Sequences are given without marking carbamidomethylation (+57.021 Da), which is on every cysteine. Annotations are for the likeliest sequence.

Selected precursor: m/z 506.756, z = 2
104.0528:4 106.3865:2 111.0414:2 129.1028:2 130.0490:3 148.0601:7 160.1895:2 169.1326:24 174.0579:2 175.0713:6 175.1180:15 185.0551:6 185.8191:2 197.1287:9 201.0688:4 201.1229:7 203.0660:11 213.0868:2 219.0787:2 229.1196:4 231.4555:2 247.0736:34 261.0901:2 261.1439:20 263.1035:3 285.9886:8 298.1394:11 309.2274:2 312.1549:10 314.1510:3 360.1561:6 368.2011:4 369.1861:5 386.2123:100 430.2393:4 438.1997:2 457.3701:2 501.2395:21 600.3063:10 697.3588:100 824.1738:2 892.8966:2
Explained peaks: y1+ 175.12, y3+ 386.21, y4+ 501.24, y5+ 600.31, y6+ 697.36, b2+ 203.07, y3-H2O+ 368.20, y3-NH3+ 369.19, b2-H2O+ 185.06, b3-H2O+ 298.14, a2+ 175.07, PV-CO internal 169.13, PV internal 197.13, SI internal 201.12, DP internal 213.09, PVD internal 312.15
Peptide call: DSIPVDPNR (confidence 99%)
Monoisotopic mass: 1011.4985 Da
Cleavages seen: 6 of 8
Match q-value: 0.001
Order not shown by the fragments: D1-S2, P7-N8

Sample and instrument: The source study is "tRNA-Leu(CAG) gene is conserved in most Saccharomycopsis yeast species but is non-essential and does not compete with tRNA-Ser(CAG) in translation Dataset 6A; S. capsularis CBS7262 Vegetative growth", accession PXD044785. Organism(s): Saccharomycopsis capsularis. Sample conditions: strain: CBS7262; material: cells; time: vegetative growth, 3 days; medium: YPD agar. The proteins were cleaved with trypsin. Instrument used: Q Exactive. Multiply charged fragments may be listed at their singly charged m/z, since the data were charge-deconvoluted.